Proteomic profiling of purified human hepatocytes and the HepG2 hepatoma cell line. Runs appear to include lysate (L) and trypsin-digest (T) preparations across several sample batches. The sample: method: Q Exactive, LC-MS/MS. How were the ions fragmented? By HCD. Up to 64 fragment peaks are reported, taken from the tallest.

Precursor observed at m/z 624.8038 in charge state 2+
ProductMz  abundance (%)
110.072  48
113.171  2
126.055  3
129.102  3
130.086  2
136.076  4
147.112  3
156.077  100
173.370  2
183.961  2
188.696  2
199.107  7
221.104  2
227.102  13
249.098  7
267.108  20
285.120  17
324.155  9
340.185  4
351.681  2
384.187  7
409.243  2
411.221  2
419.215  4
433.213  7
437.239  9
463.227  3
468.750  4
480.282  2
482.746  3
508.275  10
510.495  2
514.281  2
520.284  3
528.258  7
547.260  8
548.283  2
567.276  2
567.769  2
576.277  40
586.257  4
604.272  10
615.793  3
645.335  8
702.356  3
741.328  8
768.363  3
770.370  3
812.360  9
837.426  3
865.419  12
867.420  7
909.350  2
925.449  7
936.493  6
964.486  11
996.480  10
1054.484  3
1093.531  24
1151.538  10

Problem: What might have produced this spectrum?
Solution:
- PPEIAHGYVEH (secure)

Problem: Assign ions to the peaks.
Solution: y1 = 156.08, y2 = 285.12, y3 = 384.19, y5 = 604.27, y6 = 741.33, y7 = 812.36, y8 = 925.45, y8++ = 463.23, y9 = 1054.48, y10 = 1151.54, y10++ = 576.28, b3 = 324.16, b4 = 437.24, b5 = 508.28, b6 = 645.34, b7 = 702.36, b7++ = 351.68, b8 = 865.42, b8++ = 433.21, b9 = 964.49, b9++ = 482.75, b10 = 1093.53, y2-H2O = 267.11, y5-H2O = 586.26, y10-H2O++ = 567.28, a4 = 409.24, a5 = 480.28, a8 = 837.43, a9 = 936.49, prec-H2O++ = 615.79, int PE-CO = 199.11, int PE = 227.10, int PEI = 340.19, int PEIA = 411.22, int PEIAH = 548.28, imm. H = 110.07, imm. Y = 136.08

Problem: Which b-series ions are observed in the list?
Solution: b3, b4, b5, b6, b7, b8, b9 and b10.

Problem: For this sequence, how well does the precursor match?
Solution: Theoretical m/z 624.8040; mass error -0.4 ppm.

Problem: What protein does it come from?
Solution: Haptoglobin (HP, P00738), residues 36 to 46.